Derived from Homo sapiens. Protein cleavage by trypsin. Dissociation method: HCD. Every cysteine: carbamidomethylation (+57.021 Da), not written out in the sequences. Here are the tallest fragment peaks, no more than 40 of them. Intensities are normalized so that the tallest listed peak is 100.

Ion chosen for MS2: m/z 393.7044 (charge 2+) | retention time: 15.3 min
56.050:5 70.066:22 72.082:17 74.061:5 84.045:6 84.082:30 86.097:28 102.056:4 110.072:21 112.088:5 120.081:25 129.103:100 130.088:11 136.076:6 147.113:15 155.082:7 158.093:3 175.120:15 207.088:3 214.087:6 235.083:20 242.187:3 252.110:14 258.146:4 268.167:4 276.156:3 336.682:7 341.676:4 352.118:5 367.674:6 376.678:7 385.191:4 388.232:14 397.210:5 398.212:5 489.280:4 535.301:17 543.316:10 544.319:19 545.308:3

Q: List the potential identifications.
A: NHFGVGR - very high, 98%

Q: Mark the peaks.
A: 72.082 imm. V, 110.072 imm. H, 112.088 imm. R-NH3, 120.081 imm. F, 158.093 y1-NH3+, 175.120 y1+, 235.083 b2-NH3+, 252.110 b2+, 336.682 y6++, 385.191 precursor-NH3++, 388.232 y4+, 535.301 y5+

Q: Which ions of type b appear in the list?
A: b2.

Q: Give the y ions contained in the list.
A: y1, y4, y5 and y6.